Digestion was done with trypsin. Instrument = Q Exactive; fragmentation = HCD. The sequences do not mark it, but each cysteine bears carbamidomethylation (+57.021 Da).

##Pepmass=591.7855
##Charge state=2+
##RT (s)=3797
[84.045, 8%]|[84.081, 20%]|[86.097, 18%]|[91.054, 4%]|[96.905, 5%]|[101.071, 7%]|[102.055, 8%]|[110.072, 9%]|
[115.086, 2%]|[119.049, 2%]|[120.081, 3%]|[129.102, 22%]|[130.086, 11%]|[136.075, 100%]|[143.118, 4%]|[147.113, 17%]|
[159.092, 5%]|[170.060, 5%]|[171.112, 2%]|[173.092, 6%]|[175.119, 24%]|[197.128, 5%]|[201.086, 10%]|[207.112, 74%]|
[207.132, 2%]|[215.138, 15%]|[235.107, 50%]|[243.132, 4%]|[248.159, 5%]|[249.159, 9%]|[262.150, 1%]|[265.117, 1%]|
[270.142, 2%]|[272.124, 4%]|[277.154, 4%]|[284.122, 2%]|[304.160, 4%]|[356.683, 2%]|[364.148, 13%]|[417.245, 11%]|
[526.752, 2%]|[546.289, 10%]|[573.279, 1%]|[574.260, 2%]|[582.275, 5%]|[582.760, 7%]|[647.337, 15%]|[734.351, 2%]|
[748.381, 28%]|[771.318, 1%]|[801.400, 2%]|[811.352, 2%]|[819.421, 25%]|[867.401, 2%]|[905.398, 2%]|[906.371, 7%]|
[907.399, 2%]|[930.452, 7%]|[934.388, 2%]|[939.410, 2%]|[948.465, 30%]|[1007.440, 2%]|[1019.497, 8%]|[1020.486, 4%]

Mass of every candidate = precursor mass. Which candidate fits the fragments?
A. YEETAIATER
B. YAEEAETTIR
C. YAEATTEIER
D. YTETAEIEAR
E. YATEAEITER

Candidate C.

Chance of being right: 99%
Marked peaks: 84.045 = imm. E-H2O; 86.097 = imm. L/I; 102.055 = imm. E; 136.075 = imm. Y; 173.092 = internal AT; 175.119 = y1+; 201.086 = internal AE; 207.112 = a2+; 215.138 = internal EI-CO; 235.107 = b2+; 243.132 = internal EI; 272.124 = internal AEA; 304.160 = y2+; 364.148 = b3+; 417.245 = y3+; 546.289 = y4+; 647.337 = y5+; 748.381 = y6+; 801.400 = y7-H2O+; 819.421 = y7+; 930.452 = y8-H2O+; 948.465 = y8+; 1019.497 = y9+